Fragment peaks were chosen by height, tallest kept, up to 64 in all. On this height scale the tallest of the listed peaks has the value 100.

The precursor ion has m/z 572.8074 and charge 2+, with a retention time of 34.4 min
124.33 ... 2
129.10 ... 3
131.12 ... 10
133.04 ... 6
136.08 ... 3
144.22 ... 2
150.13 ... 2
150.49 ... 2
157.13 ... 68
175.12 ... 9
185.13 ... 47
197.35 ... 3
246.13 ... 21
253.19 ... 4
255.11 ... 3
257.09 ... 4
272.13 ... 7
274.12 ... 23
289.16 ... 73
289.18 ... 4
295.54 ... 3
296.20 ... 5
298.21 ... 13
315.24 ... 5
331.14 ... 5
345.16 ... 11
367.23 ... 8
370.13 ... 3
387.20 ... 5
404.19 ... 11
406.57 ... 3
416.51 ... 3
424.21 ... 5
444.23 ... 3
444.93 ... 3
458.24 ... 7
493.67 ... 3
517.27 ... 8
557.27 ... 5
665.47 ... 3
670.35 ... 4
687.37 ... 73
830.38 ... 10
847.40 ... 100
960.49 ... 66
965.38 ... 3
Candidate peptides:
1. AIIC(+57.02)LGIDNR: 99%
Mods: carbamidomethylation on C4
Chemical formula: C48H85N15O15S
Theoretical neutral mass: 1143.6070 Da
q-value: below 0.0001
Measured neutral mass: 1143.600 Da
Residues the ladder does not order: A1-I2, L5-G6
Assigned peaks: [(175.12, "y1+"), (289.16, "y2+"), (404.19, "y3+"), (517.27, "y4+"), (687.37, "y6+"), (847.40, "y7+"), (424.21, "y7++"), (960.49, "y8+"), (185.13, "b2+"), (298.21, "b3+"), (458.24, "b4+"), (272.13, "y2-NH3+"), (557.27, "y5-NH3+"), (670.35, "y6-NH3+"), (830.38, "y7-NH3+"), (157.13, "a2+"), (246.13, "int IC(+57.02)-CO"), (274.12, "int IC(+57.02)"), (331.14, "int C(+57.02)LG"), (387.20, "int IIC(+57.02)"), (444.23, "int IC(+57.02)LG"), (133.04, "C(cam) immonium")]

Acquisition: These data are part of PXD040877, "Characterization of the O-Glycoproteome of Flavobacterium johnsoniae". Sampled organism(s): Flavobacterium johnsoniae UW101. Sample conditions: strain: UW101; material: soluble fraction; extract: SDS-PAGE gel bands, trypsin digest. The proteins were cleaved with trypsin. MS/MS acquired on Orbitrap Fusion Lumos.